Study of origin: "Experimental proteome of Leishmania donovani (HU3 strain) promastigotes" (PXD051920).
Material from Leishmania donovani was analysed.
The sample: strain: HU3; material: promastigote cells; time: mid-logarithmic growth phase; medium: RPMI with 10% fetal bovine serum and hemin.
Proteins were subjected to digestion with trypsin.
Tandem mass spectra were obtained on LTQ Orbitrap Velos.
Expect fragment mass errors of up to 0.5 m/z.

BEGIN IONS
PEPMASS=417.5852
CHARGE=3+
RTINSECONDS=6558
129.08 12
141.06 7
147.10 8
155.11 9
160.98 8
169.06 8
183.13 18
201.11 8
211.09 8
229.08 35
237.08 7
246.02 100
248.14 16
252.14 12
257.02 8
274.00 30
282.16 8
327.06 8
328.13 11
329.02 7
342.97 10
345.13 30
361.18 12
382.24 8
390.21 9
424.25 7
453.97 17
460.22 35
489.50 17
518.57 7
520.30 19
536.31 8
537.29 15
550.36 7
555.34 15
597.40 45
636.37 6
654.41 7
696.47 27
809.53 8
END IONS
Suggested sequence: C(+57.02)LAPIVHVLTK 0.99
Calculated monoisotopic mass: 1249.7217 Da
Precursor error: +9.7 ppm
Bonds covered: 9 of 10
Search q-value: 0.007
Residues the ladder does not order: C1-L2
Peak identities: 129.08 = y1-H2O | 147.10 = y1 | 246.02 = a2 | 248.14 = y2 | 274.00 = b2 | 327.06 = b3-H2O | 328.13 = b6 2+ or b3-NH3 | 345.13 = b3 | 361.18 = y3 | 424.25 = b4-H2O | 453.97 = y8 2+ | 460.22 = y4 | 489.50 = y9 2+ | 555.34 = b5 | 597.40 = y5 | 636.37 = b6-H2O | 654.41 = b6 | 696.47 = y6 | 809.53 = y7